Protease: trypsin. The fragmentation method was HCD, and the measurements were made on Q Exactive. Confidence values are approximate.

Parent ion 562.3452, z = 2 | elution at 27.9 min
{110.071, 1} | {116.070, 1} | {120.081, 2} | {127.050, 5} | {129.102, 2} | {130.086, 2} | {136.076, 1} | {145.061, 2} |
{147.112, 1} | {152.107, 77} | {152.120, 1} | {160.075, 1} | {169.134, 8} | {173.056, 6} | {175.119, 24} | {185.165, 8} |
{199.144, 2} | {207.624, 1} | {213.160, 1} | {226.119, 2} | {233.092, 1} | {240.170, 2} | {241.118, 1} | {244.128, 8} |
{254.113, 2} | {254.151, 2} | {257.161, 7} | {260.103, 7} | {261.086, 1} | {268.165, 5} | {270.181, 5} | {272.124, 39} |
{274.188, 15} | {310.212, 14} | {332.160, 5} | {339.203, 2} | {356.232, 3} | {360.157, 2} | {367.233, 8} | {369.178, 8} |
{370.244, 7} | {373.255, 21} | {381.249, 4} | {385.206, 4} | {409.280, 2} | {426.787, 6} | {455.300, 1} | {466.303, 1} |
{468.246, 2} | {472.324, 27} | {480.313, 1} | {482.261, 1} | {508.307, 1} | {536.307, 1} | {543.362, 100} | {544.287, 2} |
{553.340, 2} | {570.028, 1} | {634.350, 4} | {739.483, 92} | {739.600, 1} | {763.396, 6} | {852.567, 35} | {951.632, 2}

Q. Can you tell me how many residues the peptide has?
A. Peptide length = 10 residues.

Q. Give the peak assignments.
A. 175.119 (y1); 274.188 (y2); 373.255 (y3); 472.324 (y4); 543.362 (y5); 739.483 (y6); 370.244 (y6(2+)); 852.567 (y7); 426.787 (y7(2+)); 951.632 (y8); 173.056 (b2); 272.124 (b3); 385.206 (b4); 257.161 (y2-NH3); 356.232 (y3-NH3); 455.300 (y4-NH3); 254.113 (b3-H2O); 634.350 (b6-H2O); 145.061 (a2); 244.128 (a3); 553.340 (prec-H2O(2+)); 185.165 (int. VL-CO); 199.144 (int. VV); 213.160 (int. VL); 240.170 (int. K[Crotonyl]A-CO); 268.165 (int. K[Crotonyl]A); 270.181 (int. AVV); 310.212 (int. LK[Crotonyl]); 367.233 (int. K[Crotonyl]AV); 381.249 (int. LK[Crotonyl]A); 409.280 (int. VLK[Crotonyl]); 466.303 (int. K[Crotonyl]AVV)

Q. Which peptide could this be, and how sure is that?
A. GDVLK[Crotonyl]AVVVR
How sure: confident, 99%

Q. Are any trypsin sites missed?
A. No missed cleavages.

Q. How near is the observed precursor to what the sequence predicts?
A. Error in ppm: -0.2 (calculated m/z 562.3453).

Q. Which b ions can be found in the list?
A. b2, b3 and b4.

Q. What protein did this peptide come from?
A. Large ribosomal subunit protein uL14 (rplN, P0ADY5), residues 55 to 64.